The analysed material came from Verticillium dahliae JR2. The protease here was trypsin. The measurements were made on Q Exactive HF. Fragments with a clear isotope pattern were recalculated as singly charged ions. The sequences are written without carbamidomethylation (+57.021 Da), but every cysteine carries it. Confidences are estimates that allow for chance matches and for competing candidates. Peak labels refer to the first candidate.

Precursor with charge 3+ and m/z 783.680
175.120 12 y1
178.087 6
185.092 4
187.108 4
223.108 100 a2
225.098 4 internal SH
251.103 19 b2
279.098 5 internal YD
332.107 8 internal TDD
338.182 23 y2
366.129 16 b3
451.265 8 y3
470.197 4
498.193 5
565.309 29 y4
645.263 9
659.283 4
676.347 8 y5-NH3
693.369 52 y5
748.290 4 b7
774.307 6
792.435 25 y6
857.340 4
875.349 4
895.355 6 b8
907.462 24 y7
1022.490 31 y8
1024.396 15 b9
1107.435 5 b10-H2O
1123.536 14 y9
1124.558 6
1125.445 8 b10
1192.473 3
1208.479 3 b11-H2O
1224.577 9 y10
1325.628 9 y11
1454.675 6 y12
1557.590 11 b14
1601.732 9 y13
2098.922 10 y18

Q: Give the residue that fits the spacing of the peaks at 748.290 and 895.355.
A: Subtraction gives 147.065, which matches the residue mass of phenylalanine (F) (147.068).

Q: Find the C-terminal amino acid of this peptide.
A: R (arginine).

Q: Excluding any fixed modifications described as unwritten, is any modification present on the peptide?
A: Negative.

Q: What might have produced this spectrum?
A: SYDASSHFETTTDDVQNIYR (99%)

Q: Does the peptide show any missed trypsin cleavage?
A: None.

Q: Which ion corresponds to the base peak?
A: m/z 223.108 is assigned as a2, that is, the first 2 residues (SY), charge 1+, minus CO.

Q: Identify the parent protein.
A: Rab GDP dissociation inhibitor (BJF96_g142, A0A2J8CHB7), residues 423 to 442.

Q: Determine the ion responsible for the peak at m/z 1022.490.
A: m/z 1022.490 represents y8, namely the last 8 residues (DDVQNIYR), charge 1+.